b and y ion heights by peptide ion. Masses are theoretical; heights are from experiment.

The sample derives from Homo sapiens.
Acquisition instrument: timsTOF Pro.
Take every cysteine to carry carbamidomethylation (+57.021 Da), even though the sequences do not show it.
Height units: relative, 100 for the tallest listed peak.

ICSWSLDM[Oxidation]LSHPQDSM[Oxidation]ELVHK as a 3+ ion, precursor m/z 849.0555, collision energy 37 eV
274.122	88	b2
284.172	55	y2
547.233	52	b4
600.290	84	y10++
668.819	69	y11++
712.335	96	y12++
747.349	84	b6
842.395	100	y14++
899.909	54	y15++
999.967	62	y17++
1025.421	12	b17++
1093.006	93	y18++
1136.522	79	y19++
1199.573	67	y10
1216.538	42	y20++

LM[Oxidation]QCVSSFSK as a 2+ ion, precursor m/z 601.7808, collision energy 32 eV
261.127	79	b2
381.213	38	y3
389.185	53	b3
468.245	69	y4
549.216	21	b4
555.277	75	y5
654.346	57	y6
735.316	55	b6
814.376	42	y7
942.435	100	y8
969.417	45	b8
1056.449	23	b9

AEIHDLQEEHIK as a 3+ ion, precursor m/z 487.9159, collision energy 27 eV
260.197	79	y2
283.632	60	b5++
340.174	59	b6++
392.203	95	y6++
397.256	45	y3
526.298	89	y4
533.246	50	b9++
566.257	100	b5
574.788	85	y9++
601.775	83	b10++
631.330	83	y10++
655.341	72	y5
658.318	65	b11++
679.341	47	b6
695.852	52	y11++
783.400	12	y6
807.400	26	b7
896.484	16	y7
936.442	50	b8
1011.511	30	y8

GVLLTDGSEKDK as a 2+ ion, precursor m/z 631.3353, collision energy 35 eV
262.140	42	y2
270.181	75	b3
383.265	8	b4
390.235	62	y3
484.313	22	b5
519.277	31	y4
606.309	32	y5
656.361	14	b7
663.331	67	y6
778.358	89	y7
879.405	100	y8
992.490	56	y9
1105.573	39	y10
1115.558	16	b11

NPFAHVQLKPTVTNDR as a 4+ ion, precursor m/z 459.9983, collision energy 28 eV
290.146	45	y2
353.180	32	y6++
401.706	36	y7++
404.189	79	y3
454.243	32	b8++
505.237	100	y4
586.325	29	y10++
604.305	49	y5
704.389	26	y12++
705.353	63	y6
739.907	32	y13++
802.405	34	y7
907.478	7	b8
1043.584	17	y9

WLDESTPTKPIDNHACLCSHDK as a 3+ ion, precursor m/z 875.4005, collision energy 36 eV
300.171	100	b2
399.199	24	y3
415.198	71	b3
564.240	79	y9++
621.261	76	y10++
631.272	11	b5
646.261	88	y5
732.320	48	b6
783.843	57	y13++
847.891	54	y14++
853.413	58	b15++
919.376	69	y7
933.428	61	b16++
946.941	56	y16++
990.413	40	y8
997.465	48	y17++
1040.981	64	y18++
1058.515	79	b9
1105.502	74	y19++
1163.015	29	y20++
1239.544	60	b21++

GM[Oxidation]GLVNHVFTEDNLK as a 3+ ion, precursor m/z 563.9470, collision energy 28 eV
262.086	53	b3
374.240	30	y3
474.238	34	b5
489.267	51	y4
551.780	70	y9++
608.801	100	y10++
618.309	25	y5
658.336	59	y11++
714.878	31	y12++
719.357	47	y6
725.340	6	b7
743.388	56	y13++
824.408	12	b8
866.425	48	y7
965.494	24	y8
1102.553	14	y9

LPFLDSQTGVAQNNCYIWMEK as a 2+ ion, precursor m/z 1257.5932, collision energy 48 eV
407.196	84	y3
586.324	16	b5
593.275	100	y4
673.356	33	b6
706.359	73	y5
1058.552	14	b10
1257.539	70	y9
1257.647	89	b12
1385.598	57	y10
1456.635	16	y11